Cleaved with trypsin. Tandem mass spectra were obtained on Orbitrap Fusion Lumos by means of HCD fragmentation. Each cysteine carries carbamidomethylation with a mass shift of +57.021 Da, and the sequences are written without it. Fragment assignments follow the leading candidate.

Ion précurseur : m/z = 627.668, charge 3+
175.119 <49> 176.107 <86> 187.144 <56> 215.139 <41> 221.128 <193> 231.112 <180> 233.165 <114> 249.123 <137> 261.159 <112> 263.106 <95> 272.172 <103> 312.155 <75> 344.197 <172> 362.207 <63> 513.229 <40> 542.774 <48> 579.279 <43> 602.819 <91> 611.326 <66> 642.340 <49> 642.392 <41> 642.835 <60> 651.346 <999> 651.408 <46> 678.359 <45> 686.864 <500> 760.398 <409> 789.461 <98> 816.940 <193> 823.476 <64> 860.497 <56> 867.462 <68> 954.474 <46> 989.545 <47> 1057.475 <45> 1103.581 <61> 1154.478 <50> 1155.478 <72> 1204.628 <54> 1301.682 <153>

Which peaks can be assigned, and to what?
175.119 is y(1) | 187.144 is int TL-CO | 215.139 is int TL | 221.128 is a(2) | 231.112 is b(2)-H2O | 233.165 is int LF-CO | 249.123 is b(2) | 261.159 is int LF | 272.172 is y(2) | 344.197 is b(3)-H2O | 362.207 is b(3) | 513.229 is int PTNEA | 602.819 is y(10)++ | 642.340 is y(11)-H2O++ | 642.392 is y(5) | 642.835 is y(11)-NH3++ | 651.346 is y(11)++ | 686.864 is y(12)++ | 760.398 is y(13)++ | 789.461 is y(6) | 816.940 is y(14)++ | 860.497 is y(7) | 867.462 is y(15)++ | 989.545 is y(8) | 1103.581 is y(9) | 1204.628 is y(10) | 1301.682 is y(11)

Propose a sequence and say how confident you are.
FTLFAPTNEAFEKLPR [99%]